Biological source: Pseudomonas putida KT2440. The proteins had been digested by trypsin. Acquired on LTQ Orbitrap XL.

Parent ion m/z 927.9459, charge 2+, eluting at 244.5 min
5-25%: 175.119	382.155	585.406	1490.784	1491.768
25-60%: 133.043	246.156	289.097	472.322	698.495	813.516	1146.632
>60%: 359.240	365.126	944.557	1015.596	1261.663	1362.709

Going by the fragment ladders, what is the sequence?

A neutral mass of 1853.877 Da follows from the precursor at m/z 927.9459 with charge 2+.

y-ion series, C-terminus onward, starting at 19.018 (water plus a proton):
y1 175.119: +156.101 = R
y2 246.156: +71.037 = A
y3 359.240: +113.084 = L/I
y4 472.322: +113.082 = L/I
y5 585.406: +113.084 = L/I
y6 698.495: +113.089 = L/I
y7 813.516: +115.021 = D
y8 944.557: +131.041 = M
y9 1015.596: +71.039 = A
y10 1146.632: +131.036 = M
y11 1261.663: +115.031 = D
y12 1362.709: +101.046 = T
Gap from the last y ion to MH+: 492.18 = a stretch that the mass alone does not identify

Combined: [gap 492.18]TDMAMDLLLLAR. These steps give only the mass of each gap. Each L may be isoleucine.

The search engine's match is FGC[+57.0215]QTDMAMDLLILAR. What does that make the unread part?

Gap 492.18 -> FGC[+57.0215]Q (492.179)
Whole peptide: calculated 1853.884 Da, measured 1853.877.

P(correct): 99%
Peak labels:
mz,ion
175.119,y1
246.156,y2
359.240,y3
472.322,y4
585.406,y5
698.495,y6
813.516,y7
944.557,y8
1015.596,y9
1146.632,y10
1261.663,y11
1362.709,y12
365.126,b3
289.097,int C[+57.0215]Q
133.043,imm. C(cam)